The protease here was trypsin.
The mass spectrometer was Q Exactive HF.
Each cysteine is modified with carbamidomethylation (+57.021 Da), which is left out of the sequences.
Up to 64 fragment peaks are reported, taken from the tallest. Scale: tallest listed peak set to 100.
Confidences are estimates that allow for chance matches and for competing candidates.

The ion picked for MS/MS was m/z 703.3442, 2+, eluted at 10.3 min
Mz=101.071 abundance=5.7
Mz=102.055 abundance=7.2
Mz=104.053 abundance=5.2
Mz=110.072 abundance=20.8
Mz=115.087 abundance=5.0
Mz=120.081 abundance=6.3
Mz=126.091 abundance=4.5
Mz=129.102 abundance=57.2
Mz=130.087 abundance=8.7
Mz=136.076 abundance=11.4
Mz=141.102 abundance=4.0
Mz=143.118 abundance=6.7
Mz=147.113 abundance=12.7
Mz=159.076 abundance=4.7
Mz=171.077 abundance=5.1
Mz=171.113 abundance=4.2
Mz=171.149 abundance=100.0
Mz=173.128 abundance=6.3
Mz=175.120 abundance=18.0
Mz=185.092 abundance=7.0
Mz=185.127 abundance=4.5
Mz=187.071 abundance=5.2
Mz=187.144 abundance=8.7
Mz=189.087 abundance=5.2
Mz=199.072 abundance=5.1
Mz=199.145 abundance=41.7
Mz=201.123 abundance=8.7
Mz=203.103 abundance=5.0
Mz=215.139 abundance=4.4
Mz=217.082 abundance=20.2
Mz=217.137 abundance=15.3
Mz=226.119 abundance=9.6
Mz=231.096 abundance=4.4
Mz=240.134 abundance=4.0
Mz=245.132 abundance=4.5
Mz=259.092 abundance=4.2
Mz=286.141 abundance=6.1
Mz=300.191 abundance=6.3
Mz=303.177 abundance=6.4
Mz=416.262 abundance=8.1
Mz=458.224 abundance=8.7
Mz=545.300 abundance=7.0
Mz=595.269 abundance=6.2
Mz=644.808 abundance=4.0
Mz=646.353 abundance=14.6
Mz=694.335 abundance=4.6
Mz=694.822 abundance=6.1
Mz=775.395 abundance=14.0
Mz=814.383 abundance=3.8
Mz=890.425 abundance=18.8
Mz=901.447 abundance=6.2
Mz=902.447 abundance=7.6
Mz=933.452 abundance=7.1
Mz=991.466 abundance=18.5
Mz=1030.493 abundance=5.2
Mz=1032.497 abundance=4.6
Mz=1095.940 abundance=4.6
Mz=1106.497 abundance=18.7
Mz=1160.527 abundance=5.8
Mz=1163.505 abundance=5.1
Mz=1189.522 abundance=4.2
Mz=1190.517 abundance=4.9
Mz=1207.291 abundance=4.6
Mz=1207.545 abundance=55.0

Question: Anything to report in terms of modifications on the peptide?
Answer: No reportable modification.

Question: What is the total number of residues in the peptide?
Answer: 12 residues in total.

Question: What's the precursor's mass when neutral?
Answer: The m/z less the proton mass (1.00728), all multiplied by 2, is 1404.674 Da.

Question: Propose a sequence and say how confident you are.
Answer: VVTDTDETELQR
ID confidence: almost certain

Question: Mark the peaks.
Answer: 101.071: Q immonium | 102.055: E immonium | 171.149: a2 | 173.128: internal VT-28 | 175.120: y1 | 189.087: internal TD-28 | 199.072: internal TD-18 | 199.145: b2 | 201.123: internal VT | 203.103: internal ET-28 | 217.082: internal TD | 231.096: internal ET | 300.191: b3 | 303.177: y2 | 416.262: y3 | 545.300: y4 | 595.269: y10-18^2 | 644.808: y11-18^2 | 646.353: y5 | 694.335: precursor-18^2 | 775.395: y6 | 890.425: y7 | 991.466: y8 | 1106.497: y9 | 1189.522: y10-18 | 1190.517: y10-17 | 1207.545: y10